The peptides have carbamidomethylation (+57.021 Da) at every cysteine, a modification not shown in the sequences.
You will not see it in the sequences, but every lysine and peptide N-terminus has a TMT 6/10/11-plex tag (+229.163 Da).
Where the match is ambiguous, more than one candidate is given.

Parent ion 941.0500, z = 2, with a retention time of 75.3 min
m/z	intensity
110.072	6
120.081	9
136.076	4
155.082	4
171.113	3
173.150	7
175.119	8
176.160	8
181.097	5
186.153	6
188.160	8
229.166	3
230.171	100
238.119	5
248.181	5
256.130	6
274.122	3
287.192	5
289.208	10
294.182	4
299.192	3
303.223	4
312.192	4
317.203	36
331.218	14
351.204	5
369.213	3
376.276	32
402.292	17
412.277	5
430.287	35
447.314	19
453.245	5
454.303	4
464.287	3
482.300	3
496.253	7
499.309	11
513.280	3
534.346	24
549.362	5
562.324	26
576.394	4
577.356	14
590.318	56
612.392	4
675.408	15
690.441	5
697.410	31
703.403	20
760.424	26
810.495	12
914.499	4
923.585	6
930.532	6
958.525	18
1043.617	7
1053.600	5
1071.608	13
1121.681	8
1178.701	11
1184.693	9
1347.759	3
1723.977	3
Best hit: SLCLGPTLIYSAK
ID confidence: 99%
Molecular formula: C80[13C]8H147N17[15N]2O23S; Monoisotopic mass: 1880.0847 Da; Matched intensity: 78%; Protein: Succinate dehydrogenase cytochrome b560 subunit, mitochondrial (Sdhc, Q9CZB0); Position in protein: 105-117; Observed mass: 1880.085 Da; Stretches of unproven order: P6-T7
Annotation: whole tag (230.17), b3 (590.32), b1 (317.20), b2 (430.29), y1 (376.28), y4 (697.41), b5 (760.42), a3 (562.32), y3 (534.35), b4 (703.40), y2 (447.31), b7 (958.53), a2 (402.29), a4 (675.41), b8 (1071.61), y5 (810.50), y9 (1178.70), a1 (289.21), b9 (1184.69), y8 (1121.68), a8 (1043.62), a7 (930.53), y6 (923.59), internal GPT (256.13), internal GPT-H2O (238.12), b2-H2O (412.28), b8-H2O (1053.60), internal PTL-H2O (294.18), Imm-Y (136.08), internal PTL (312.19), internal GP (155.08), internal LG (171.11), internal LC (274.12), internal LGPT (369.21), b10 (1347.76)

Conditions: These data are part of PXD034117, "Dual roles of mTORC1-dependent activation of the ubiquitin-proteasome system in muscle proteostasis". Sample origin: Mus musculus. Sample conditions: material: skeletal muscle. The sample was digested using trypsin. The instrument used was Q Exactive HF.